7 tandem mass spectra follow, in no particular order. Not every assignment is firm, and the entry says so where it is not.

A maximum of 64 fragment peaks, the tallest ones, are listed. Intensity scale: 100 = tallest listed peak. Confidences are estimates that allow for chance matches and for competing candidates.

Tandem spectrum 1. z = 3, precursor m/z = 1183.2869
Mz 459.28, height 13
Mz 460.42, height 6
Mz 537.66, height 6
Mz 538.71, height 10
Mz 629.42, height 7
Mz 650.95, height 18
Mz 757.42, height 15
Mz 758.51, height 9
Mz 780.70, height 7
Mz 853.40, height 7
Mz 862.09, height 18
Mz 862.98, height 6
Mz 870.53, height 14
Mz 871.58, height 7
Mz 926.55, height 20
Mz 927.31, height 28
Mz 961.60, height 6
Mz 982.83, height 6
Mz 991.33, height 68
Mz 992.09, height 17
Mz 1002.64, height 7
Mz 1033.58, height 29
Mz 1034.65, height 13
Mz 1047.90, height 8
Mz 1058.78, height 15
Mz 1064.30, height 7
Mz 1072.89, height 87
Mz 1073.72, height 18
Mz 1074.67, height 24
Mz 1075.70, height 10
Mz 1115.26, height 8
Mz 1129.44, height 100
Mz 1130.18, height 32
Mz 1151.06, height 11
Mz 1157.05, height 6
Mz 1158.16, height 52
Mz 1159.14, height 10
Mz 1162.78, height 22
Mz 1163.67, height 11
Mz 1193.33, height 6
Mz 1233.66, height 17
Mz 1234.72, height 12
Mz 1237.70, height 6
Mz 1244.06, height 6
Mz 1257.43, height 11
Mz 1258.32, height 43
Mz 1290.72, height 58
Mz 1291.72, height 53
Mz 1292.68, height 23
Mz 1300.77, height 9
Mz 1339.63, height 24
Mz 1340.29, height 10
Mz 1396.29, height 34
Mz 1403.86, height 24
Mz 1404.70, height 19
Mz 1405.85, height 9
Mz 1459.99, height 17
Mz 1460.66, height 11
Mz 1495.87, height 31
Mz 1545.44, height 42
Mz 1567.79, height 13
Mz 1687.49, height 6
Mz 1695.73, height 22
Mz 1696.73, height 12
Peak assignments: none made
Match: no reliable match

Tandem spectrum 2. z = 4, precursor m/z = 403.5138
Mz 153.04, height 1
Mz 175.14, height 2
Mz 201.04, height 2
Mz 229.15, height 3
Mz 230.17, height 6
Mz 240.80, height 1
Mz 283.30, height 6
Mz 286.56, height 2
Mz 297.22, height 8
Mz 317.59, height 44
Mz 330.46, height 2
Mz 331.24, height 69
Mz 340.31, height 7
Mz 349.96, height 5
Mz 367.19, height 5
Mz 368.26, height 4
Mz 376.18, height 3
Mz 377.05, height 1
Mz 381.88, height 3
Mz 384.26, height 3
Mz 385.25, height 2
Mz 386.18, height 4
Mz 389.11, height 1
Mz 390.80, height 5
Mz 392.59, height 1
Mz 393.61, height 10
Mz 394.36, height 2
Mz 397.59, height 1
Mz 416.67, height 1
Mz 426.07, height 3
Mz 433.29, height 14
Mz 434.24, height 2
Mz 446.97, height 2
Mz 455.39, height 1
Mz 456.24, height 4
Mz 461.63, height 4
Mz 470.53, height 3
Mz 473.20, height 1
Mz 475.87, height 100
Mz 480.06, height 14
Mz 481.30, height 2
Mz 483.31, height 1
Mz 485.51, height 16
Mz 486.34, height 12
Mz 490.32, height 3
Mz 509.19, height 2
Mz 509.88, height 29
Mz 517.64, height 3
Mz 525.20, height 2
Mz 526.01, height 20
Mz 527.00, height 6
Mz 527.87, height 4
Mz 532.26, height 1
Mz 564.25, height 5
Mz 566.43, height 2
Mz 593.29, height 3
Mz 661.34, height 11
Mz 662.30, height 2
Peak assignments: [(376.18, "y(1)"), (433.29, "y(2)"), (564.25, "y(3)"), (661.34, "y(4)"), (331.24, "y(4) 2+"), (509.88, "y(5) 2+"), (566.43, "y(6) 2+"), (367.19, "b(1)"), (593.29, "b(3)"), (475.87, "b(4) 2+"), (317.59, "b(4) 3+"), (393.61, "b(6) 3+"), (434.24, "y(2) isotope"), (662.30, "y(4) isotope")]
Match: [+229.1629]-HLLK[+229.1629]PMGK[+229.1629] (very high)
Monoisotopic mass: 1610.0310 Da
Precursor mass error: -3.1 ppm
Intensity explained: 63%
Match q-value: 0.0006
Protein match: Synaptic vesicle membrane protein VAT-1 homolog (Vat1, Q3MIE4)
Residues: 285-292
Organism: Rattus norvegicus

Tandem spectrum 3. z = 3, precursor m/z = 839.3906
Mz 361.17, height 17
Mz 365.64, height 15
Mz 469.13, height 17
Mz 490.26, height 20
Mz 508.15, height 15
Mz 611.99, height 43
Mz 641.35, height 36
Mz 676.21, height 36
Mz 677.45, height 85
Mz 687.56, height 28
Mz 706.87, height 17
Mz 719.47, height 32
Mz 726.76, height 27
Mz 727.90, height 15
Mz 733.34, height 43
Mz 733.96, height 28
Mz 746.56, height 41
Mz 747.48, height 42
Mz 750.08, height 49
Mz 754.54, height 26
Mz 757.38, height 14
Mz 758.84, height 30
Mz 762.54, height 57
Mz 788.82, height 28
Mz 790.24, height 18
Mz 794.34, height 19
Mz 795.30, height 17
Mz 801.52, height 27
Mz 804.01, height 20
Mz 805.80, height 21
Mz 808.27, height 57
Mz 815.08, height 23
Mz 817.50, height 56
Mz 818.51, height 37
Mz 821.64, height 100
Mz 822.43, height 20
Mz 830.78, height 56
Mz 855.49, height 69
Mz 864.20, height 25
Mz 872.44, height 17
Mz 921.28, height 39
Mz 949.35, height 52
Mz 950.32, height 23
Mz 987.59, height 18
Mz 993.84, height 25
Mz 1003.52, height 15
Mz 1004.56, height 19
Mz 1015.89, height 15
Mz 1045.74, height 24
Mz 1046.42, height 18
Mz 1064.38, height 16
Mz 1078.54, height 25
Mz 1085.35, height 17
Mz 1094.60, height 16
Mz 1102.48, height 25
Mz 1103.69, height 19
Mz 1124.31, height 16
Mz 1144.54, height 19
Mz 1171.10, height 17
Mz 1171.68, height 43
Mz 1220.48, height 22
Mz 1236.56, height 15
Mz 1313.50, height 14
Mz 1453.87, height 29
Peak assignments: [(361.17, "y(2)"), (676.21, "y(5)"), (864.20, "y(7)"), (1064.38, "y(9)"), (677.45, "b(10) 2+"), (726.76, "b(11) 2+"), (762.54, "b(12) 2+"), (855.49, "b(14) 2+"), (921.28, "b(15) 2+"), (949.35, "b(16) 2+"), (1171.68, "b(19) 2+"), (790.24, "y(6)-NH3"), (1046.42, "y(9)-H2O"), (490.26, "y(3) or b(2)"), (1078.54, "b(18) 2+ or y(19)-H2O 2+")]
Match: [+229.1629]-IFGC[+57.0215]ESSTELVAEGMGEEWR (high)
Monoisotopic mass: 2515.1562 Da
Precursor mass error: -2.5 ppm
Intensity explained: 29%
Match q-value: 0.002

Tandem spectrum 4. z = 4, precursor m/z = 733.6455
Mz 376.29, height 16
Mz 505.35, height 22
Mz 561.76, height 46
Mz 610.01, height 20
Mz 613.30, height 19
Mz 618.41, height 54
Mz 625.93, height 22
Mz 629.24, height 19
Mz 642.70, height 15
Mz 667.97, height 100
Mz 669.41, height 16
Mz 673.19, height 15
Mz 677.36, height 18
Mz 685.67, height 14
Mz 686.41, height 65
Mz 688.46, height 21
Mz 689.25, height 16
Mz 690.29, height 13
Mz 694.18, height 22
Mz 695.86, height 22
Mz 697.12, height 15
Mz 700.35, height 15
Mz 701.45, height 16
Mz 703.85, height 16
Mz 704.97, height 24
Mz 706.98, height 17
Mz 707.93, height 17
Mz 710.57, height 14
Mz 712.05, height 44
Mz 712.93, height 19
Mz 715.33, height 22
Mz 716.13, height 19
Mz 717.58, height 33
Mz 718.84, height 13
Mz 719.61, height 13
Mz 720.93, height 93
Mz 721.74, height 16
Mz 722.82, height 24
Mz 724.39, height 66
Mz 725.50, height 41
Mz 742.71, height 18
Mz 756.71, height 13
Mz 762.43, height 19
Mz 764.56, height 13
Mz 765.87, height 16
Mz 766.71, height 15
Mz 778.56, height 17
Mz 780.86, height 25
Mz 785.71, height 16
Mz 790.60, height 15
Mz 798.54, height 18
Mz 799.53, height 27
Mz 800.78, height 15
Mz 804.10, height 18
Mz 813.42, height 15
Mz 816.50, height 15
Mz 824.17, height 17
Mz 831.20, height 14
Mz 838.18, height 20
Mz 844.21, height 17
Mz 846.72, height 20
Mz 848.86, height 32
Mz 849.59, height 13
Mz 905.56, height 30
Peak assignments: [(669.41, "y(7)"), (629.24, "y(13) 2+"), (686.41, "y(14) 2+"), (799.53, "y(16) 2+"), (848.86, "y(17) 2+"), (905.56, "y(18) 2+"), (561.76, "b(9) 2+"), (618.41, "b(10) 2+"), (667.97, "b(11) 2+"), (724.39, "b(12) 2+"), (838.18, "b(14) 2+")]
Match: [+229.1629]-DHGGSIVNIIVLLNN[+0.9840]GFPTAAHSGAAR (moderate); [+229.1629]-DHGGSIVNIIVLLN[+0.9840]NGFPTAAHSGAAR (very low)

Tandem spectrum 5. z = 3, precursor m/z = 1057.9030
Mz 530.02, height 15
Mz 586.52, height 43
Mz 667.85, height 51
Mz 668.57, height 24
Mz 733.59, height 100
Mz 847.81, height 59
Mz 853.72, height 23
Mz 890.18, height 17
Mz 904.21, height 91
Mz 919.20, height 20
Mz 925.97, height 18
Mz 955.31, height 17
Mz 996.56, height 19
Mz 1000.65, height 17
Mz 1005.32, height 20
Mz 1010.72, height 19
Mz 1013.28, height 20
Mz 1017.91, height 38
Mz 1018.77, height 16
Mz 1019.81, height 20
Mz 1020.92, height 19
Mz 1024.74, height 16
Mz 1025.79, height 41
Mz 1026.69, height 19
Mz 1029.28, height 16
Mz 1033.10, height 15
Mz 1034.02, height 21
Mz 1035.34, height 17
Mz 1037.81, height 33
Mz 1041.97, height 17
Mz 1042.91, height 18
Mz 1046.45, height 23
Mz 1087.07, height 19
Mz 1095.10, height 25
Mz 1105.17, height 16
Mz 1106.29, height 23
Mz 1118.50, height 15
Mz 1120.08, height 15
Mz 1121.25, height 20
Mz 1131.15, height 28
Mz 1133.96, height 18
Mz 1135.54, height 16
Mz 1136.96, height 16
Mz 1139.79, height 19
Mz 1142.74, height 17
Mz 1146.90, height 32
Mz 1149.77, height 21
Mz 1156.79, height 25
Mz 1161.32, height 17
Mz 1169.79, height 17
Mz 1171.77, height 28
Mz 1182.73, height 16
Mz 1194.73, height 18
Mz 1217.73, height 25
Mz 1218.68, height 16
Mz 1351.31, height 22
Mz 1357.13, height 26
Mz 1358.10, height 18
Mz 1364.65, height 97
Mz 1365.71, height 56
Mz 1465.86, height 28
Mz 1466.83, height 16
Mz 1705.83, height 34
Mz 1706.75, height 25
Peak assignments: [(955.31, "y(8)"), (1139.79, "y(10)"), (1364.65, "y(12)"), (1705.83, "y(15)"), (853.72, "y(15) 2+"), (919.20, "y(16) 2+"), (1000.65, "y(17) 2+"), (530.02, "b(6) 2+"), (1171.77, "b(7)"), (586.52, "b(7) 2+"), (667.85, "b(8) 2+"), (1465.86, "b(9)"), (733.59, "b(9) 2+"), (847.81, "b(11) 2+"), (904.21, "b(12) 2+"), (1365.71, "y(12) isotope"), (1466.83, "b(9) isotope"), (1706.75, "y(15) isotope")]
Match: [+229.1629]-K[+229.1629]GDTVVIYMPMIPQAIYAMLAC[+57.0215]AR with an M+1 precursor (high)
Monoisotopic mass: 3169.6930 Da
Intensity explained: 44%
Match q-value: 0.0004
Protein match: Acyl-CoA synthetase short-chain family member 3, mitochondrial (Acss3, A0A0G2K047)
Residues: 163-186
Organism: Rattus norvegicus

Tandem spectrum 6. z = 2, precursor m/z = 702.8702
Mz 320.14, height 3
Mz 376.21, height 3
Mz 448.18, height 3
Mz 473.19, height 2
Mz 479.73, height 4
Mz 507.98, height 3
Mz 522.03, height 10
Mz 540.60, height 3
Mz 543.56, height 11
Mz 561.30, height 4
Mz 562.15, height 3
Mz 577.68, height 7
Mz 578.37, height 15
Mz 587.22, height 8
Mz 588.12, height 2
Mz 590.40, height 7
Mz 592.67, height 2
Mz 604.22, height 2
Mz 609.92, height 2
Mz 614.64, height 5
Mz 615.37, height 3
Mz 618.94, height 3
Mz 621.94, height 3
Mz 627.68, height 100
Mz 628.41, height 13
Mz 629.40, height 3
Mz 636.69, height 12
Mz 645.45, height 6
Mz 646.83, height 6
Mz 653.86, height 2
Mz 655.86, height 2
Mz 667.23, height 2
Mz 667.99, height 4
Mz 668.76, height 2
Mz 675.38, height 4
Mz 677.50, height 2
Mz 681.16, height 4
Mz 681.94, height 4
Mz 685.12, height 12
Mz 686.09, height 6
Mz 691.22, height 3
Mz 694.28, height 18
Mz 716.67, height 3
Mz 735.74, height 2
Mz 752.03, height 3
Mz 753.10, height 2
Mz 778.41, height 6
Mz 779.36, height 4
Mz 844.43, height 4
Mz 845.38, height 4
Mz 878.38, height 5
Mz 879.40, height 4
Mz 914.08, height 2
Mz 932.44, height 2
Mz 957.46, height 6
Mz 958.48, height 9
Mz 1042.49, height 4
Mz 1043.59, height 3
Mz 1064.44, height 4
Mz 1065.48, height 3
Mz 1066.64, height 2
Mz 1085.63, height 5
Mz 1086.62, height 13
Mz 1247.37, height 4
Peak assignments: [(320.14, "y(3)"), (448.18, "y(5)"), (561.30, "y(6)"), (844.43, "b(5)"), (957.46, "b(6)"), (1085.63, "b(8)")]
Match: [+229.1629]-LNC[+57.0215]QVIGASVD (low)

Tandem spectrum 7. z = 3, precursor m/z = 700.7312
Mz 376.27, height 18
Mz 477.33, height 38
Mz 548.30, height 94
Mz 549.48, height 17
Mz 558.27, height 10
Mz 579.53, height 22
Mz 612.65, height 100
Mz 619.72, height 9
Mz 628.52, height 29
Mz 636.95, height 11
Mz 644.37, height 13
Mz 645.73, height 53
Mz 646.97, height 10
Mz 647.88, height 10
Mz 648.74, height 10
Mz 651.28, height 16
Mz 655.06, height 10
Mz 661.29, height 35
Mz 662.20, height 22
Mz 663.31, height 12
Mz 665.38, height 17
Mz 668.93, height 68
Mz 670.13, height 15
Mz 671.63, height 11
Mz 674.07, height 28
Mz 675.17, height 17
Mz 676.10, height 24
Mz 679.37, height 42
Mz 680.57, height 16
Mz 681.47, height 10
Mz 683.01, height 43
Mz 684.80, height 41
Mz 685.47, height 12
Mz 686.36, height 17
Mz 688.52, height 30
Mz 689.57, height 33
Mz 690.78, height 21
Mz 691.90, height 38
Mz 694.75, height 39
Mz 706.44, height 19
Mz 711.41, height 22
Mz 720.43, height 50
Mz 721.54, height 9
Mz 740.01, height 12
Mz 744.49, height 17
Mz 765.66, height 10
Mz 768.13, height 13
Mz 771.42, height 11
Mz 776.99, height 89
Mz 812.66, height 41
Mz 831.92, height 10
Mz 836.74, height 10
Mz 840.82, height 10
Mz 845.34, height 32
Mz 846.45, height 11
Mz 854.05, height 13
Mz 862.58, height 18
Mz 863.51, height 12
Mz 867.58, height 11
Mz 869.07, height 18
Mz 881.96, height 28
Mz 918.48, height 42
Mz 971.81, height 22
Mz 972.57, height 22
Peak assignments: [(376.27, "y(1)"), (477.33, "y(2)"), (548.30, "y(3)"), (661.29, "y(4)"), (972.57, "y(7)"), (628.52, "y(10) 2+"), (679.37, "y(11) 2+"), (558.27, "b(3)"), (744.49, "b(4)"), (845.34, "b(5)"), (720.43, "b(11) 2+"), (776.99, "b(12) 2+"), (812.66, "b(13) 2+"), (694.75, "prec-H2O 3+"), (549.48, "y(3) isotope"), (846.45, "b(5) isotope")]
Match: [+229.1629]-QSIWTS[-18.0106]TISSHLATK[+229.1629] (low); [+229.1629]-QSIWTST[-18.0106]ISSHLATK[+229.1629] (very low); [+229.1629]-QSIWTSTISS[-18.0106]HLATK[+229.1629] (very low)

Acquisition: Sample origin: Rattus norvegicus. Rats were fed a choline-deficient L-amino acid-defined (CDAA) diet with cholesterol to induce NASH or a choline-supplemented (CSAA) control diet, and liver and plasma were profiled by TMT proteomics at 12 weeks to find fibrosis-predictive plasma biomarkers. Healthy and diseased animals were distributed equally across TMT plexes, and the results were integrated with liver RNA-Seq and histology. The sample: strain: Han Wistar (RjHan:WI); time: 12 weeks on diet; diet: CDAA and CSAA animals mixed in one TMT plex. The digesting enzyme was trypsin. MS instrument: Orbitrap Fusion Lumos | fragmentation: CID. The fragment scans are low resolution (about ±0.5 m/z).